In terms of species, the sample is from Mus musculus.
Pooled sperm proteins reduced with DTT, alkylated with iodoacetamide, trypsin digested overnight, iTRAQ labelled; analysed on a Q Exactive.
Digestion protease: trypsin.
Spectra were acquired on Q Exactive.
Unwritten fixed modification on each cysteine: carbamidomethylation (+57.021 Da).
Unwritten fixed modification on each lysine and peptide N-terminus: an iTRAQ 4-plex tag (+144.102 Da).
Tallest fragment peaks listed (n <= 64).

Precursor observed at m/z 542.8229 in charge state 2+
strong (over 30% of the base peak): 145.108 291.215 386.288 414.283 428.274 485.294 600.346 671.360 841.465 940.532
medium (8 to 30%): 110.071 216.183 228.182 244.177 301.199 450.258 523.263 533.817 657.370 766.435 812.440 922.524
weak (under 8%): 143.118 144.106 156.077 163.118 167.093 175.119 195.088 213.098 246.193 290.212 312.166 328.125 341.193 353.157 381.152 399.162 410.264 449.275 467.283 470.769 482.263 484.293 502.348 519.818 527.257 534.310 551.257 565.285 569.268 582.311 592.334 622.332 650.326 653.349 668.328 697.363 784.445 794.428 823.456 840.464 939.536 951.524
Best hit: VGIADGHK
Match probability: 99%
Calculated monoisotopic mass: 1083.6280 Da | Mass error: +3.0 ppm | Matched intensity: 74% | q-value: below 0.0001 | Protein: ATP-dependent 6-phosphofructokinase, platelet type (Pfkp, Q9WUA3) | Protein positions: 434-441 | Measured neutral mass: 1083.631 Da
Matched peaks: 110.071 immonium H | 145.108 intact tag | 167.093 internal GH-CO | 195.088 internal GH | 216.183 a1 | 244.177 b1 | 291.215 y1 | 301.199 b2 | 381.152 internal ADGH | 386.288 a3 | 410.264 y2-H2O | 414.283 b3 | 428.274 y2 | 467.283 y3-H2O | 485.294 y3 | 533.817 precursor-H2O^2 | 534.310 precursor-NH3^2 | 582.311 y4-H2O | 600.346 b5 | 653.349 y5-H2O | 657.370 b6 | 671.360 y5 | 766.435 y6-H2O | 784.445 y6 | 794.428 b7 | 823.456 y7-H2O | 841.465 y7